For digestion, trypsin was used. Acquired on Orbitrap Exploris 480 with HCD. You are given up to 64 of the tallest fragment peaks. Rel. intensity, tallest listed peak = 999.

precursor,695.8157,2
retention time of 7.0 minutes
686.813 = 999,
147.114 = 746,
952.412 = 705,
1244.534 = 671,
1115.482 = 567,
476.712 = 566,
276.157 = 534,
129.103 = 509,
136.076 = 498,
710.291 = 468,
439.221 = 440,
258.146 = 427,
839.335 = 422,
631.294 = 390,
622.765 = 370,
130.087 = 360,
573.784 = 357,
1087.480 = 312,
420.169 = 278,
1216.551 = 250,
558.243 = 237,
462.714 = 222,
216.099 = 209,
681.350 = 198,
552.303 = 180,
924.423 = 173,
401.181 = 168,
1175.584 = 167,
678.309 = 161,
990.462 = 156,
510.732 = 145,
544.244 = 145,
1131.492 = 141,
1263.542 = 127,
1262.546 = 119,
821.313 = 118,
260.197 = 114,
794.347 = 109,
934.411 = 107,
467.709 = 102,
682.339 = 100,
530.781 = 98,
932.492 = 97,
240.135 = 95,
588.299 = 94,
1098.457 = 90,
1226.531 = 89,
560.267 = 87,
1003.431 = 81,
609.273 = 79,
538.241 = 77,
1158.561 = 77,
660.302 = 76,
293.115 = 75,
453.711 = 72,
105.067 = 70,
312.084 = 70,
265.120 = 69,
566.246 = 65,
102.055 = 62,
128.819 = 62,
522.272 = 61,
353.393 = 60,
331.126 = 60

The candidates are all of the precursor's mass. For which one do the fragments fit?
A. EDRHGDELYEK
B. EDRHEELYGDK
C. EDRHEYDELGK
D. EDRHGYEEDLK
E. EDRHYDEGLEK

Best fit: A
How many b and y ions does each candidate match? 19 for A, 8 for B, 8 for C, 9 for D and 11 for E.

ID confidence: 0.99
Peak labels:
* 147.114 = y1+
* 276.157 = y2+
* 439.221 = y3+
* 552.303 = y4+
* 681.350 = y5+
* 990.462 = y8+
* 573.784 = y9++
* 631.294 = y10++
* 401.181 = b3+
* 538.241 = b4+
* 710.291 = b6+
* 839.335 = b7+
* 420.169 = b7++
* 952.412 = b8+
* 476.712 = b8++
* 1115.482 = b9+
* 558.243 = b9++
* 1244.534 = b10+
* 622.765 = b10++
* 129.103 = y1-H2O+
* 130.087 = y1-NH3+
* 258.146 = y2-H2O+
* 821.313 = b7-H2O+
* 934.411 = b8-H2O+
* 467.709 = b8-H2O++
* 1098.457 = b9-NH3+
* 1226.531 = b10-H2O+
* 102.055 = a1+
* 924.423 = a8+
* 1087.480 = a9+
* 686.813 = precursor-H2O++
* 265.120 = internal YE-CO
* 293.115 = internal YE
* 136.076 = imm(Y)
Likely co-fragmented peptide: SQDQQMREQIK, charge 2, m/z 695.85; its peaks: b2+ 216.099, y2+ 260.197, b3+ 331.126, b8+ 1003.431, b9+ 1131.492, y9+ 1175.584